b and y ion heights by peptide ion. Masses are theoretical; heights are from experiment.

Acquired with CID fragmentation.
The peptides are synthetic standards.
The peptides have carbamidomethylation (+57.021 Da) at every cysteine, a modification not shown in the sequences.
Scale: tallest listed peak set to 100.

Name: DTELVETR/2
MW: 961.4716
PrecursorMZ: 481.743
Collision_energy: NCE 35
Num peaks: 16
175.119 12 y1
217.082 18 b2
252.642 3 y4 2+
276.167 19 y2
309.184 1 y5 2+
346.124 26 b3
373.706 10 y6 2+
405.209 85 y3
424.230 4 y7 2+
459.209 71 b4
504.278 100 y4
558.277 55 b5
617.362 55 y5
687.320 10 b6
746.404 48 y6
788.367 7 b7

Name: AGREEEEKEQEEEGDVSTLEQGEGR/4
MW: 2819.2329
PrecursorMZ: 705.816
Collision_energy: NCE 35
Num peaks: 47
232.140 12 y2
273.635 3 y5 2+
338.156 3 y6 2+
361.183 8 y3
394.698 7 y7 2+
418.204 54 y4
445.222 7 y8 2+
488.738 8 y9 2+
525.225 2 b13 3+
529.741 8 b9 2+
538.273 3 y10 2+
543.252 2 b5
546.263 42 y5
582.575 24 b15 3+
593.770 5 b10 2+
595.786 3 y11 2+
615.598 49 b16 3+
644.608 7 b17 3+
658.292 17 b11 2+
672.295 59 b6
673.975 3 y18 3+
675.306 90 y6
678.291 8 b18 3+
715.985 8 b19 3+
722.813 3 b12 2+
753.339 10 y14 2+
759.000 92 b20 3+
787.334 8 b13 2+
788.390 22 y7
801.686 86 b21 3+
803.018 3 y21 3+
815.845 5 b14 2+
820.693 32 b22 3+
846.032 2 y22 3+
863.707 90 b23 3+
873.358 100 b15 2+
882.714 12 b24 3+
889.437 10 y8
922.893 90 b16 2+
929.432 3 b8
966.409 34 b17 2+
976.469 14 y9
1016.933 59 b18 2+
1073.475 36 b19 2+
1074.980 15 y19 2+
1137.996 19 b20 2+
1139.501 7 y20 2+

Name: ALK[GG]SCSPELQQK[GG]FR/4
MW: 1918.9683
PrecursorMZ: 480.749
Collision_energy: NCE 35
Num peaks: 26
185.128 5 b2
322.187 6 y2
337.668 5 b5 2+
346.696 1 y4 2+
381.184 10 b6 2+
387.212 20 y8 3+
410.725 2 y5 2+
416.223 5 y9 3+
427.266 4 b3
467.267 6 y6 2+
469.566 3 y10 3+
498.577 5 y11 3+
514.298 2 b4
531.788 2 y7 2+
533.603 1 b12 3+
564.325 4 y3
579.290 55 y12 3+
580.315 100 y8 2+
614.803 2 b10 2+
616.984 3 y13 3+
623.831 13 y9 2+
674.329 1 b5
692.384 3 y4
703.846 2 y10 2+
747.362 1 y11 2+
761.361 4 b6

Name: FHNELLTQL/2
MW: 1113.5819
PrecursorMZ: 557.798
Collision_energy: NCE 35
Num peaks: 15
260.160 17 y2
285.135 2 b2
361.208 55 y3
377.698 1 b6 2+
399.178 2 b3
428.222 12 b7 2+
474.292 28 y4
492.251 69 b8 2+
528.220 7 b4
587.376 3 y5
641.304 25 b5
754.388 100 b6
830.462 1 y7
855.436 38 b7
983.495 13 b8

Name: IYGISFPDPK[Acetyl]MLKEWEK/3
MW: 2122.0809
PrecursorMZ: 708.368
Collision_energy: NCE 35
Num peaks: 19
276.155 2 y2
277.155 8 b2
334.176 6 b3
447.260 5 b4
534.292 2 b5
615.831 7 y9 2+
646.323 1 b11 2+
673.345 2 y10 2+
681.361 7 b6
721.871 20 y11 2+
795.405 15 y12 2+
832.456 1 y6
838.921 74 y13 2+
893.440 2 b8
895.463 8 y14 2+
924.474 100 b15 2+
988.995 2 b16 2+
1005.506 7 y16 2+
1230.655 2 y9

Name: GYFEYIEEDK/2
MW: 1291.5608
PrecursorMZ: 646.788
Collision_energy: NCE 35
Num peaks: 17
221.092 17 b2
262.140 9 y2
368.160 23 b3
391.182 24 y3
497.203 41 b4
520.225 76 y4
536.745 80 y8 2+
618.277 21 y9 2+
633.309 74 y5
660.266 26 b5
773.350 67 b6
796.372 98 y6
902.393 38 b7
925.415 80 y7
1031.436 20 b8
1072.483 100 y8
1146.463 17 b9

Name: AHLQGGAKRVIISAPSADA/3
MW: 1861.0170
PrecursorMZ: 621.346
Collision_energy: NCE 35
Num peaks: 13
205.082 5 y2
209.103 2 b2
460.204 18 y5
566.341 5 b11 2+
666.399 9 b13 2+
701.917 41 b14 2+
750.444 7 b15 2+
770.926 2 y16 2+
793.960 27 b16 2+
827.468 14 y17 2+
829.478 100 b17 2+
886.992 43 b18 2+
895.997 2 y18 2+

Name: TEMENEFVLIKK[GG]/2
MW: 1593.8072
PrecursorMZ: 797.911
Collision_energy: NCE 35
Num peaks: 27
231.098 4 b2
261.156 25 y1
362.138 3 b3
389.251 100 y2
431.281 1 y6 2+
491.181 5 b4
495.803 1 y7 2+
502.335 40 y3
552.824 3 y8 2+
605.224 6 b5
615.419 90 y4
617.346 4 y9 2+
667.837 3 b11 2+
682.866 56 y10 2+
714.487 41 y5
734.266 21 b6
747.387 4 y11 2+
861.556 51 y6
881.335 9 b7
980.403 23 b8
990.598 15 y7
1093.487 23 b9
1104.641 30 y8
1206.571 38 b10
1233.684 17 y9
1334.666 4 b11
1364.724 12 y10

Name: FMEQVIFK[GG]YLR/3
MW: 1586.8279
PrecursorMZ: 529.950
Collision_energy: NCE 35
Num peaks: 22
175.119 6 y1
279.116 12 b2
288.203 8 y2
347.206 12 y4 2+
408.159 4 b3
420.740 66 y5 2+
451.266 28 y3
477.282 30 y6 2+
536.217 3 b4
569.292 2 b8 2+
590.846 7 y8 2+
635.286 25 b5
650.823 4 b9 2+
655.367 100 y9 2+
693.404 18 y4
707.365 1 b10 2+
720.887 42 y10 2+
748.370 20 b6
840.473 30 y5
895.438 4 b7
953.557 5 y6
1052.625 3 y7

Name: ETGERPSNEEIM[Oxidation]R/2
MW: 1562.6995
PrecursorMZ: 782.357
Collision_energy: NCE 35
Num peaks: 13
435.238 13 y3
500.720 13 b9 2+
564.281 17 y4
565.241 7 b10 2+
573.263 23 b5
574.280 30 y9 2+
667.312 3 y11 2+
717.836 100 y12 2+
991.451 33 y8
1000.433 27 b9
1129.476 27 b10
1242.560 7 b11
1389.595 10 b12